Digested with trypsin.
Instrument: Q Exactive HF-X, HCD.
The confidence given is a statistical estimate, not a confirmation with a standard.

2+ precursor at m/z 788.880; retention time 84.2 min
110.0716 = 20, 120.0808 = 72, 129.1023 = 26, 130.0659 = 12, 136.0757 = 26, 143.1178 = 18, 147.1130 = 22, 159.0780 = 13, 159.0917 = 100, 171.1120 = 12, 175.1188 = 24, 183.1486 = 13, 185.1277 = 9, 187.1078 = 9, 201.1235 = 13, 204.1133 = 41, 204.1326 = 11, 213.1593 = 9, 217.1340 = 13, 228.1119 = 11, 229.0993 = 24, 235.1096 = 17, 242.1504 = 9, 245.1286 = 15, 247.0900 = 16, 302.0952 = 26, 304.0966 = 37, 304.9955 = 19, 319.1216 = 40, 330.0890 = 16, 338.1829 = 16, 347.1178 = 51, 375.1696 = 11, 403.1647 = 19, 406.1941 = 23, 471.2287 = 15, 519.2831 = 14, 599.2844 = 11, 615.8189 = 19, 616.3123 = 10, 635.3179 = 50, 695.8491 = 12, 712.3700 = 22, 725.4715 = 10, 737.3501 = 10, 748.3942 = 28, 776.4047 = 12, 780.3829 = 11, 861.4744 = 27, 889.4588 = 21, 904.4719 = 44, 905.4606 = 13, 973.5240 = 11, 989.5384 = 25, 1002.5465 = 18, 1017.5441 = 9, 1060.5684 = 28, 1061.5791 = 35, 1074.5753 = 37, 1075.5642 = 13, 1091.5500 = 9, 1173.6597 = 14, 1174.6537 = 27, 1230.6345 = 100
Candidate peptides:
* WC(cam)PMIEQIISDGK [high]
Modified residues: carbamidomethylation on C2
Molecular formula: C69H109N17O21S2
Calculated mass: 1575.7425 Da
Matched intensity: 35%
Cleavages seen: 8 of 12
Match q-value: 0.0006
Measured neutral mass: 1575.745 Da
Order not shown by the fragments: P3-M4, E6-I8, S10-D11
What each peak is: 1230.6345 = y11; 159.0917 = W immonium; 347.1178 = b2; 319.1216 = a2; 129.1023 = y1-18; 406.1941 = y4; 147.1130 = y1; 712.3700 = internal PMIEQI; 889.4588 = y8; 615.8189 = y11^2+; 1002.5465 = y9; 471.2287 = internal PMIE; 519.2831 = y5; 695.8491 = y12^2+; 204.1326 = y2; 599.2844 = internal PMIEQ; 187.1078 = y2-17